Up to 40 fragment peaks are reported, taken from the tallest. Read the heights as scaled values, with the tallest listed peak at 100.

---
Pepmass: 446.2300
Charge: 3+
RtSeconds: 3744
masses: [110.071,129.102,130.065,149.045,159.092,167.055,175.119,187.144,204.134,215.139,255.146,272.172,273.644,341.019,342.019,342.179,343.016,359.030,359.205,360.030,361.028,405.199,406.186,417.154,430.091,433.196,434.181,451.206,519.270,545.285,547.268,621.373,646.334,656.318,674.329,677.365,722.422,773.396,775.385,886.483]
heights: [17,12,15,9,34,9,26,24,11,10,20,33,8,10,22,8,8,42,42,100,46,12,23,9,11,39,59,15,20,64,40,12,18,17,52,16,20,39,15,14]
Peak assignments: y1 +R = 175.119; y2 +P = 272.172; y3 +S = 359.205; y4 +W = 545.285; y5 +E = 674.329; y6 +V = 773.396; y7 +I = 886.483; b4 = 451.206; y2-NH3 = 255.146; y3-NH3 = 342.179; y5-H2O = 656.318; b4-H2O = 433.196; b4-NH3 = 434.181; b5-NH3 = 547.268; b5-H2O^2+ = 273.644; b6-NH3 = 646.334; imm. H = 110.071; imm. W = 159.092
Assignment: QNAHIVEWSPR, confident
Formula: C59H89N19O17
Calculated mass: 1335.6684 Da
Error: -0.2 ppm
Share of listed intensity explained: 54%
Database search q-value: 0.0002
Measured neutral mass: 1335.668 Da
Residues whose order the peaks leave open: Q1-H4

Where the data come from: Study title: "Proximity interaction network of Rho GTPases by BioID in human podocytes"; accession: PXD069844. The material is from Homo sapiens. Recorded for this sample: material: immortalized podocytes, streptavidin pulldown; treatment: BioID bait Rac1; genotype: nucleotide-free mutant. Proteolysis was carried out with trypsin. Instrument = Orbitrap Fusion.